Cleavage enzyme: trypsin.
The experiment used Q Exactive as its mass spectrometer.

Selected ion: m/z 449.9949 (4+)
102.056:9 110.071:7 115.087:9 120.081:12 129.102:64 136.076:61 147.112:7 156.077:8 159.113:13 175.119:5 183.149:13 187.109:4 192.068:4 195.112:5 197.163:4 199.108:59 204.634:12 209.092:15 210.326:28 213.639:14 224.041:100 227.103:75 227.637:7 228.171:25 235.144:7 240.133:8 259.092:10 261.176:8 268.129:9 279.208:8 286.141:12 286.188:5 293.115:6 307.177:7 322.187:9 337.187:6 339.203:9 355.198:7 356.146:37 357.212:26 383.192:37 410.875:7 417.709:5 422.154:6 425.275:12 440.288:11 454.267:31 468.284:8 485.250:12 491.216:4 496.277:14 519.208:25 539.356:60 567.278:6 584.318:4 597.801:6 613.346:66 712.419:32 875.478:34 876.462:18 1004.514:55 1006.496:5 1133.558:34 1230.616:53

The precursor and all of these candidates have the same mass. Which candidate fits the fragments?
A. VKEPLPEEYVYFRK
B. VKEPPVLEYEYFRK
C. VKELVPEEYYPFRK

A = VKEPLPEEYVYFRK. Matched fragment ions of the b and y series: 14 for A, 8 for B and 3 for C.

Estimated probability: 0.99
Assignments: 147.11 -> y1 +K, 613.35 -> y4 +YFR, 307.18 -> y4^2+, 712.42 -> y5 +V, 875.48 -> y6 +Y, 1004.51 -> y7 +E, 1133.56 -> y8 +E, 567.28 -> y8^2+, 1230.62 -> y9 +P, 410.88 -> y9^3+, 228.17 -> b2 +VK, 357.21 -> b3 +E, 454.27 -> b4 +P, 227.64 -> b4^2+, 129.10 -> y1-H2O, 286.19 -> y2-NH3, 339.20 -> b3-H2O, 337.19 -> int KEP-H2O, 355.20 -> int KEP, 356.15 -> int PEE, 422.15 -> int EEY, 468.28 -> int KEPL, 519.21 -> int PEEY, 102.06 -> imm. E, 120.08 -> imm. F, 136.08 -> imm. Y